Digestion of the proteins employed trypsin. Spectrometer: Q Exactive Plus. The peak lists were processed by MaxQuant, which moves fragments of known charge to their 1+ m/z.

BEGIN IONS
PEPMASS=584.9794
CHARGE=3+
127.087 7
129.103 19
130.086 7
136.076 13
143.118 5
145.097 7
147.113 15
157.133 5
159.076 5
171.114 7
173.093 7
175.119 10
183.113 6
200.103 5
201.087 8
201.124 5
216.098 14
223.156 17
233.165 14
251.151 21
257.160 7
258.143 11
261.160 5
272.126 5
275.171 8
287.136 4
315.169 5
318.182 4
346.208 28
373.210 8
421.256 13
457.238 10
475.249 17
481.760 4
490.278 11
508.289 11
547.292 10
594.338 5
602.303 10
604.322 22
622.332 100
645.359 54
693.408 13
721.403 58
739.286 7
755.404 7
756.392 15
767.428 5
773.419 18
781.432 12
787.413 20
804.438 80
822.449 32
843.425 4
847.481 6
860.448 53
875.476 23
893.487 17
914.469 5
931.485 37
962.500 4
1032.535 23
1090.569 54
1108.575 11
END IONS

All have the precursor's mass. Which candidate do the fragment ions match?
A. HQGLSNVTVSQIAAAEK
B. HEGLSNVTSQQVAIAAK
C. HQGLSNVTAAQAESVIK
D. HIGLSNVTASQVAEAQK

HIGLSNVTASQVAEAQK (D). The b and y ion matches total 1 for A, 2 for B, 1 for C and 18 for D.

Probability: 99%
Fragment assignments: [(129.103, "y1-H2O"), (130.086, "y1-NH3"), (143.118, "int IG-CO"), (145.097, "int TA-CO"), (147.113, "y1"), (159.076, "int AS"), (171.114, "int IG"), (173.093, "int TA"), (183.113, "int LS-H2O"), (200.103, "int AQ"), (201.087, "int AE"), (201.124, "int LS"), (216.098, "int SQ"), (223.156, "a2"), (251.151, "b2"), (257.160, "y2-H2O"), (258.143, "y2-NH3"), (272.126, "int AEA"), (275.171, "y2"), (287.136, "int ASQ"), (315.169, "int LSN"), (346.208, "y3"), (421.256, "b4"), (457.238, "y4-H2O"), (475.249, "y4"), (481.760, "b10-H2O 2+"), (490.278, "b5-H2O"), (508.289, "b5"), (594.338, "a6"), (604.322, "b12 2+"), (622.332, "b6"), (645.359, "y6"), (693.408, "a7"), (721.403, "b7"), (755.404, "y7-H2O"), (756.392, "y7-NH3"), (773.419, "y7"), (804.438, "b8-H2O"), (822.449, "b8"), (843.425, "y8-NH3"), (860.448, "y8"), (875.476, "b9-H2O"), (893.487, "b9"), (914.469, "y9-NH3"), (931.485, "y9"), (962.500, "b10-H2O"), (1032.535, "y10"), (1090.569, "b11-H2O"), (1108.575, "b11")]